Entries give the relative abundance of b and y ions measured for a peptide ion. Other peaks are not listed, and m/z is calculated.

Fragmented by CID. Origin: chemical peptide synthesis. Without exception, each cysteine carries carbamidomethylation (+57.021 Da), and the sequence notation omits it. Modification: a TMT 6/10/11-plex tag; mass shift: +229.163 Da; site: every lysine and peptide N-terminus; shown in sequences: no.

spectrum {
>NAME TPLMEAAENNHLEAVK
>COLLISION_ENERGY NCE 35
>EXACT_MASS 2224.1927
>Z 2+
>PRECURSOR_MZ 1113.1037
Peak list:
mz 331.218 intens 0.076 [b1] | mz 376.276 intens 0.367 [y1] | mz 475.344 intens 0.165 [y2] | mz 541.355 intens 0.127 [b3] | mz 546.381 intens 0.367 [y3]
mz 672.395 intens 0.190 [b4] | mz 675.424 intens 0.291 [y4] | mz 677.370 intens 0.025 [y10++] | mz 712.888 intens 0.025 [y11++] | mz 719.353 intens 0.076 [b11++]
mz 775.895 intens 0.089 [b12++] | mz 788.508 intens 0.291 [y5] | mz 801.438 intens 0.430 [b5] | mz 840.417 intens 0.240 [b13++] | mz 842.930 intens 0.051 [y13++]
mz 872.475 intens 0.342 [b6] | mz 875.935 intens 0.304 [b14++] | mz 899.472 intens 0.038 [y14++] | mz 925.567 intens 0.418 [y6] | mz 943.512 intens 0.316 [b7]
mz 947.998 intens 1.000 [y15++] | mz 1039.610 intens 0.190 [y7] | mz 1072.555 intens 0.481 [b8] | mz 1153.653 intens 0.354 [y8] | mz 1186.598 intens 0.139 [b9]
mz 1282.695 intens 0.266 [y9] | mz 1300.641 intens 0.190 [b10] | mz 1353.732 intens 0.279 [y10] | mz 1424.770 intens 0.253 [y11] | mz 1437.699 intens 0.139 [b11]
mz 1550.783 intens 0.152 [b12] | mz 1553.812 intens 0.190 [y12] | mz 1679.826 intens 0.240 [b13] | mz 1684.853 intens 0.127 [y13] | mz 1750.863 intens 0.152 [b14]
mz 1849.932 intens 0.228 [b15] | mz 1894.989 intens 0.253 [y15]
}

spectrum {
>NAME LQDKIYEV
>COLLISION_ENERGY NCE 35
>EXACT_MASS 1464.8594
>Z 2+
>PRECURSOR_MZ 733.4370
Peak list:
mz 343.254 intens 0.130 [b1] | mz 471.313 intens 0.130 [b2] | mz 472.302 intens 0.310 [b4++] | mz 528.845 intens 0.410 [b5++] | mz 562.313 intens 0.010 [y7++]
mz 586.340 intens 0.940 [b3] | mz 610.376 intens 0.780 [b6++] | mz 674.897 intens 1.000 [b7++] | mz 880.534 intens 0.760 [y5] | mz 943.598 intens 0.030 [b4]
mz 995.561 intens 0.090 [y6] | mz 1056.682 intens 0.040 [b5] | mz 1123.620 intens 0.150 [y7] | mz 1219.745 intens 0.020 [b6]
}

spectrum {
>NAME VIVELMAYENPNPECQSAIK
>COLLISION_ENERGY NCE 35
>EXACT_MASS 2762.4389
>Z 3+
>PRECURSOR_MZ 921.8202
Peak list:
mz 329.239 intens 0.033 [b1] | mz 376.276 intens 0.574 [y1] | mz 442.323 intens 0.033 [b2] | mz 468.263 intens 0.033 [y6++] | mz 489.360 intens 0.262 [y2]
mz 532.784 intens 0.033 [y7++] | mz 541.391 intens 0.033 [b3] | mz 560.397 intens 0.131 [y3] | mz 581.310 intens 0.229 [y8++] | mz 638.332 intens 0.066 [y9++]
mz 647.429 intens 0.180 [y4] | mz 670.434 intens 0.246 [b4] | mz 686.858 intens 0.639 [y10++] | mz 743.880 intens 0.197 [y11++] | mz 775.488 intens 0.098 [y5]
mz 783.518 intens 0.213 [b5] | mz 808.401 intens 0.148 [y12++] | mz 889.933 intens 1.000 [y13++] | mz 914.558 intens 0.016 [b6] | mz 935.518 intens 0.082 [y6]
mz 985.595 intens 0.295 [b7] | mz 990.971 intens 0.049 [y15++] | mz 1047.514 intens 0.033 [y16++] | mz 1064.561 intens 0.049 [y7] | mz 1112.035 intens 0.131 [y17++]
mz 1148.659 intens 0.180 [b8] | mz 1161.614 intens 0.262 [y8] | mz 1218.111 intens 0.033 [y19++] | mz 1275.656 intens 0.049 [y9] | mz 1277.701 intens 0.246 [b9]
mz 1372.709 intens 0.115 [y10] | mz 1391.744 intens 0.229 [b10] | mz 1486.752 intens 0.033 [y11] | mz 1602.840 intens 0.066 [b12]
}

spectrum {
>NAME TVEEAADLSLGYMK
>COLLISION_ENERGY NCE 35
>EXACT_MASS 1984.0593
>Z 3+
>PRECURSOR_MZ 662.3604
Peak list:
mz 331.218 intens 0.041 [b1] | mz 376.276 intens 0.775 [y1] | mz 420.746 intens 0.143 [y5++] | mz 430.286 intens 0.041 [b2] | mz 464.262 intens 0.061 [y6++]
mz 507.316 intens 0.775 [y2] | mz 559.329 intens 0.163 [b3] | mz 578.318 intens 0.082 [y8++] | mz 613.836 intens 0.265 [y9++] | mz 649.355 intens 0.245 [y10++]
mz 670.380 intens 0.408 [y3] | mz 688.371 intens 0.143 [b4] | mz 713.876 intens 0.061 [y11++] | mz 727.401 intens 1.000 [y4] | mz 759.409 intens 0.061 [b5]
mz 778.397 intens 0.061 [y12++] | mz 827.932 intens 0.041 [y13++] | mz 830.446 intens 0.143 [b6] | mz 840.485 intens 0.184 [y5] | mz 927.517 intens 0.061 [y6]
mz 945.473 intens 0.122 [b7] | mz 1058.557 intens 0.122 [b8] | mz 1145.589 intens 0.041 [b9]
}

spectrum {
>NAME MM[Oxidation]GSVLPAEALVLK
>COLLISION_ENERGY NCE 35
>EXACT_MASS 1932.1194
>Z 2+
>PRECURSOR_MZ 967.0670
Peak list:
mz 361.211 intens 0.070 [b1] | mz 376.276 intens 0.200 [y1] | mz 489.360 intens 0.290 [y2] | mz 508.246 intens 0.030 [b2] | mz 565.268 intens 0.020 [b3]
mz 588.428 intens 0.220 [y3] | mz 641.421 intens 0.020 [y10++] | mz 652.300 intens 0.090 [b4] | mz 701.512 intens 0.090 [y4] | mz 751.368 intens 0.270 [b5]
mz 772.549 intens 0.220 [y5] | mz 864.452 intens 0.630 [b6] | mz 901.592 intens 0.060 [y6] | mz 972.629 intens 0.020 [y7] | mz 1032.542 intens 0.030 [b8]
mz 1069.682 intens 1.000 [y8] | mz 1161.585 intens 0.090 [b9] | mz 1182.766 intens 0.330 [y9] | mz 1232.622 intens 0.060 [b10] | mz 1281.834 intens 0.150 [y10]
mz 1345.706 intens 0.100 [b11] | mz 1368.866 intens 0.040 [y11] | mz 1425.888 intens 0.100 [y12] | mz 1444.774 intens 0.150 [b12] | mz 1557.858 intens 0.110 [b13]
mz 1572.923 intens 0.050 [y13]
}

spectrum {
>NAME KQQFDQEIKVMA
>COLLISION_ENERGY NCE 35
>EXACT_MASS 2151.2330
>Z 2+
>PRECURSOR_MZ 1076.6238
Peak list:
mz 587.428 intens 0.140 [b1] | mz 677.422 intens 0.090 [y4] | mz 681.875 intens 0.030 [b7++] | mz 715.487 intens 0.060 [b2] | mz 719.384 intens 0.020 [y10++]
mz 738.417 intens 0.010 [b8++] | mz 790.506 intens 0.120 [y5] | mz 843.545 intens 0.070 [b3] | mz 917.046 intens 1.000 [b9++] | mz 919.548 intens 0.040 [y6]
mz 966.580 intens 0.690 [b10++] | mz 990.614 intens 0.110 [b4] | mz 1032.100 intens 0.620 [b11++] | mz 1047.607 intens 0.480 [y7] | mz 1105.641 intens 0.660 [b5]
mz 1162.634 intens 0.070 [y8] | mz 1233.699 intens 0.050 [b6] | mz 1309.702 intens 0.040 [y9] | mz 1362.742 intens 0.170 [b7] | mz 1437.761 intens 0.040 [y10]
mz 1475.826 intens 0.080 [b8] | mz 1565.819 intens 0.060 [y11]
}

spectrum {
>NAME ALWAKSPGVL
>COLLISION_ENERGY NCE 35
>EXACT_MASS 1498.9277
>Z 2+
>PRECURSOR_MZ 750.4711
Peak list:
mz 231.170 intens 0.010 [y2] | mz 301.207 intens 0.150 [b1] | mz 385.245 intens 0.060 [y4] | mz 414.291 intens 0.150 [b2] | mz 415.271 intens 0.040 [y6++]
mz 472.277 intens 0.020 [y5] | mz 514.836 intens 0.270 [b5++] | mz 543.829 intens 0.020 [y8++] | mz 558.352 intens 0.480 [b6++] | mz 600.371 intens 0.170 [b3]
mz 606.879 intens 0.040 [b7++] | mz 635.390 intens 0.410 [b8++] | mz 671.408 intens 0.620 [b4] | mz 684.924 intens 1.000 [b9++] | mz 829.534 intens 0.100 [y6]
mz 900.572 intens 0.170 [y7] | mz 1028.666 intens 0.080 [b5] | mz 1086.651 intens 0.150 [y8] | mz 1115.698 intens 0.100 [b6] | mz 1199.735 intens 0.070 [y9]
mz 1212.750 intens 0.010 [b7]
}

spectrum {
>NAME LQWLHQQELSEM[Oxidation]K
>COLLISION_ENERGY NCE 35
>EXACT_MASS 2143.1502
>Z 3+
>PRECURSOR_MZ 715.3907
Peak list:
mz 343.254 intens 0.029 [b1] | mz 376.276 intens 0.171 [y1] | mz 454.271 intens 0.200 [b5++] | mz 471.313 intens 0.057 [b2] | mz 523.311 intens 0.257 [y2]
mz 646.851 intens 1.000 [b8++] | mz 652.354 intens 0.200 [y3] | mz 657.392 intens 0.171 [b3] | mz 703.393 intens 0.514 [b9++] | mz 739.386 intens 0.571 [y4]
mz 746.909 intens 0.114 [b10++] | mz 770.476 intens 0.400 [b4] | mz 852.470 intens 0.314 [y5] | mz 884.948 intens 0.114 [b12++] | mz 907.535 intens 0.400 [b5]
mz 981.512 intens 0.171 [y6] | mz 1035.594 intens 0.086 [b6] | mz 1109.571 intens 0.114 [y7] | mz 1237.630 intens 0.057 [y8]
}

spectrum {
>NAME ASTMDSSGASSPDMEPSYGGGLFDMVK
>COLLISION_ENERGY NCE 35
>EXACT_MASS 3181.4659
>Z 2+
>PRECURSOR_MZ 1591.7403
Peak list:
mz 489.287 intens 0.110 [b3] | mz 606.385 intens 0.220 [y3] | mz 620.328 intens 0.120 [b4] | mz 721.412 intens 0.140 [y4] | mz 735.354 intens 0.710 [b5]
mz 814.913 intens 0.050 [y13++] | mz 822.386 intens 0.310 [b6] | mz 868.480 intens 0.110 [y5] | mz 966.440 intens 0.150 [b8] | mz 981.564 intens 0.030 [y6]
mz 1037.477 intens 0.240 [b9] | mz 1038.586 intens 0.050 [y7] | mz 1095.607 intens 0.030 [y8] | mz 1124.509 intens 0.310 [b10] | mz 1152.628 intens 0.340 [y9]
mz 1181.051 intens 0.110 [y21++] | mz 1211.541 intens 0.400 [b11] | mz 1308.594 intens 0.030 [b12] | mz 1315.692 intens 0.110 [y10] | mz 1398.124 intens 0.050 [y25++]
mz 1402.724 intens 0.540 [y11] | mz 1423.621 intens 0.710 [b13] | mz 1499.777 intens 1.000 [y12] | mz 1554.661 intens 0.270 [b14] | mz 1628.819 intens 0.090 [y13]
mz 1683.704 intens 0.440 [b15] | mz 1759.860 intens 0.550 [y14] | mz 1780.757 intens 0.020 [b16] | mz 1867.789 intens 0.020 [b17] | mz 1874.887 intens 0.040 [y15]
mz 1971.939 intens 0.410 [y16]
}

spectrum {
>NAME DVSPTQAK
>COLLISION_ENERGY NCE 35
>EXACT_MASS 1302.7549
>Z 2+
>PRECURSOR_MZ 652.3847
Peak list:
mz 345.197 intens 0.500 [b1] | mz 376.276 intens 0.390 [y1] | mz 387.240 intens 0.020 [y5++] | mz 430.756 intens 0.020 [y6++] | mz 444.266 intens 0.380 [b2]
mz 447.313 intens 0.220 [y2] | mz 480.290 intens 0.030 [y7++] | mz 531.298 intens 0.750 [b3] | mz 575.371 intens 0.260 [y3] | mz 628.350 intens 0.110 [b4]
mz 676.419 intens 0.100 [y4] | mz 729.398 intens 0.080 [b5] | mz 773.472 intens 1.000 [y5] | mz 857.457 intens 0.170 [b6] | mz 860.504 intens 0.700 [y6]
mz 928.494 intens 0.220 [b7] | mz 959.572 intens 0.350 [y7]
}